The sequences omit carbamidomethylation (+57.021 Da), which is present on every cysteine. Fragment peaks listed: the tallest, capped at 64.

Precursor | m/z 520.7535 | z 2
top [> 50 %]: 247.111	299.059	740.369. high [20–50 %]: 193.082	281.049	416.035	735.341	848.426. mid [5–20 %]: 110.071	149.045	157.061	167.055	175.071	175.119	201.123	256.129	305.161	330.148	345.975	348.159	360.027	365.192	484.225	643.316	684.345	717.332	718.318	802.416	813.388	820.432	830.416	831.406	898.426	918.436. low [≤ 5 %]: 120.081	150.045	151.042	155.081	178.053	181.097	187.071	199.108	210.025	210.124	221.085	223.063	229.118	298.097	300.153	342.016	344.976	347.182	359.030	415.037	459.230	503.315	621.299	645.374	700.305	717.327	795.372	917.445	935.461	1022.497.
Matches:
1. QVHPDTGISS: 99%
Mods: none; Calculated monoisotopic mass: 1039.4934 Da; Bond coverage: 4 of 9; Measured neutral mass: 1039.492 Da; Specificity: one end was not made by the enzyme; Residues the ladder does not order: Q1-H3, P4-G7
Ions assigned:
193.082 y2+
365.192 b3+
735.341 b7+
848.426 b8+
935.461 b9+
175.071 y2-H2O+
795.372 y8-H2O+
210.124 b2-H2O+
347.182 b3-H2O+
717.332 b7-H2O+
718.318 b7-NH3+
830.416 b8-H2O+
831.406 b8-NH3+
917.445 b9-H2O+
918.436 b9-NH3+
459.230 b9-H2O++
820.432 a8+
110.071 immonium H

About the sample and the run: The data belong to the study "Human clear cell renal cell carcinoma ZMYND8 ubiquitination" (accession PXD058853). Sample species: Homo sapiens. The study asks how the ubiquitin ligase adaptor SPOP modifies ZMYND8 in clear cell renal cell carcinoma and drives mTOR inhibitor resistance. For this dataset, tagged ZMYND8 was co-expressed with ubiquitin and SPOP in 293T cells and immunopurified (anti-HA or anti-Flag) to map ubiquitination sites. The sample: strain: HEK293T; material: cell lysate immunoprecipitate; genotype: overexpression of tagged ZMYND8, ubiquitin and SPOP. Digested with trypsin. For these measurements the instrument was LTQ Orbitrap Elite. Fragments with a clear isotope pattern were recalculated as singly charged ions.